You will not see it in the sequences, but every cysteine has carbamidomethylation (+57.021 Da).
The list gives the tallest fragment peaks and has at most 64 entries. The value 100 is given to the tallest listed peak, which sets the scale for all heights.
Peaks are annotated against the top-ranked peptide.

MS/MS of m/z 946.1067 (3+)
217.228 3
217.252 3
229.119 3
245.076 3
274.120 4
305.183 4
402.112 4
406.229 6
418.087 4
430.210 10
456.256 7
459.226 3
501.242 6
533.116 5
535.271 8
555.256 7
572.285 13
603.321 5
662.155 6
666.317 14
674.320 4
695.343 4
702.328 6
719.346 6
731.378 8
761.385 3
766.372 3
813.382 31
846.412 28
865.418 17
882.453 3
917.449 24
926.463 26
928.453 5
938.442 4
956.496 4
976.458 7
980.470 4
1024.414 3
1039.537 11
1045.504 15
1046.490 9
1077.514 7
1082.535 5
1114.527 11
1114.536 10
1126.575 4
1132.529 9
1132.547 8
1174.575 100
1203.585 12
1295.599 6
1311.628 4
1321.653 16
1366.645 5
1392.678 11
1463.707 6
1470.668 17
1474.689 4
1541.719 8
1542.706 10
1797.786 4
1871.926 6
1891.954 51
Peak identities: y3 +SAK (305.183), y4 +T (406.229), y5 +E (535.271), y6 +M (666.317), y7 +F (813.382), y8 +L (926.463), y9 +L (1039.537), y10 +S (1126.575), y13 +DDN (1470.668), y14 +A (1541.719), b4 (456.256), b5 +F (603.321), b6 +Q (731.378), b7 +D (846.412), b8 +A (917.449), b8++ (459.226), b9 +Q (1045.504), b10 +S (1132.529), b11 +Y (1295.599), b12 +A (1366.645), b16 (1797.786), b10-H2O (1114.527)
Assignment: RALDFQDAQSYADDNSLLFMETSAK
Chance of being right: 99%
Other contenders: none close
PTMs: none | Chemical formula: C122H186N32O44S | Calculated mass: 2835.3021 Da | Precursor error: -1.4 ppm | Matched intensity: 39% | Bonds covered: 17 of 24 | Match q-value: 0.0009 | Order not shown by the fragments: R1-D4, D13-N15, S23-K25

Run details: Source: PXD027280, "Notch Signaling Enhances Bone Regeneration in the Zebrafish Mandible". Sample from Danio rerio. Experimental condition: material: regenerating mandible tissue. The digesting enzyme was trypsin. The instrument used was Q Exactive HF. Peaks come from MaxQuant's processed lists, in which most multiply charged fragments are given as 1+.